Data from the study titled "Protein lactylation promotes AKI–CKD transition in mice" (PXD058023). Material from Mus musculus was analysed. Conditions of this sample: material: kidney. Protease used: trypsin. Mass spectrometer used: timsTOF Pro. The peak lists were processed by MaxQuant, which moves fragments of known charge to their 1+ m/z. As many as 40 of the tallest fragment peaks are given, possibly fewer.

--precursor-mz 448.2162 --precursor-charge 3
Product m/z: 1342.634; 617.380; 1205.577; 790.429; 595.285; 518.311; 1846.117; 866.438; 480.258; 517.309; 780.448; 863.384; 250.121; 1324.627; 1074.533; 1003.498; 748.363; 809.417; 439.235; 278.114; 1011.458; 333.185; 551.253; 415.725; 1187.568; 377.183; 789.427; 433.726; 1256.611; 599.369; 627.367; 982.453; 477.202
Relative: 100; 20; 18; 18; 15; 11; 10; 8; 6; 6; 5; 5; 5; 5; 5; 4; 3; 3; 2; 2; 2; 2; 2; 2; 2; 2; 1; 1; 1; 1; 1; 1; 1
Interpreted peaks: 333.19 [y3 +ASR], 480.26 [y4 +F], 595.29 [y5 +D], 809.42 [y6 +K(+86.04)], 866.44 [y7 +G], 433.73 [y7^2], 1003.50 [y8 +H], 1074.53 [y9 +A], 1205.58 [y10 +M], 477.20 [b4], 748.36 [b6 +GK(+86.04)], 863.38 [b7 +D], 1187.57 [y10-H2O], 1342.63 [precursor]
Suggested sequence: HMAHGK(+86.04)DFASR
Certainty: 90%
Next best: n/a
Modifications: hydroxyisobutyrylation on K6
Chemical formula: C57H87N19O17S
Monoisotopic mass: 1341.6248 Da
Matched intensity: 64%
Backbone bonds with an ion: 8 of 10
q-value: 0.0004
Species: Mus musculus
Specificity: one end was not made by the enzyme
Order taken from the database: A9-R11